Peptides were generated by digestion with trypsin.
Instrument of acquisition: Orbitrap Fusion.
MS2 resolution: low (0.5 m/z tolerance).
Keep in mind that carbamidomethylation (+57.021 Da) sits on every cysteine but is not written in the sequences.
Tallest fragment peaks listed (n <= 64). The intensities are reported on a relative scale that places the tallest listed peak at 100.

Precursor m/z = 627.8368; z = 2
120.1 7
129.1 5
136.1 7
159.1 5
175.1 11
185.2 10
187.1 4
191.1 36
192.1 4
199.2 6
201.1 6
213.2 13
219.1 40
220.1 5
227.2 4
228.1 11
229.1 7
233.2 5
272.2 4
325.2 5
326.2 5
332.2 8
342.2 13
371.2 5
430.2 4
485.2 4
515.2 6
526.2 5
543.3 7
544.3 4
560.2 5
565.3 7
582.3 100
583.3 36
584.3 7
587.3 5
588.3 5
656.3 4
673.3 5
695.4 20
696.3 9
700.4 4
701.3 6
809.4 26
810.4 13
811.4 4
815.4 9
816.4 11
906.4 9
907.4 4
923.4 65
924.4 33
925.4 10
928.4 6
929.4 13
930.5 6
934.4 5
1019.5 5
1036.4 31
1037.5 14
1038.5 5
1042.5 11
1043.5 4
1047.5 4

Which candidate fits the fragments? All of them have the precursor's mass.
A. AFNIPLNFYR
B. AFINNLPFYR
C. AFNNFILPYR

Selected: B, AFINNLPFYR. Count of matched b and y ions: 7 for A, 11 for B and 3 for C.

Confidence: almost certain, 99%
Fragment ions:
y4: 582.3
y7: 923.4
b2: 219.1
a2: 191.1
y4 13C: 583.3
y7 13C: 924.4
y8: 1036.4
y6: 809.4
y5: 695.4
y8 13C: 1037.5
y6 13C: 810.4
y1: 175.1
y7-NH3: 906.4
y5 13C: 696.3
b3: 332.2
y4-NH3: 565.3
b5-NH3: 543.3
F immonium: 120.1
Y immonium: 136.1
b2-H2O: 201.1
b5: 560.2
b6: 673.3
y8-NH3: 1019.5
y3: 485.2
b6-NH3: 656.3
y7-NH3 13C: 907.4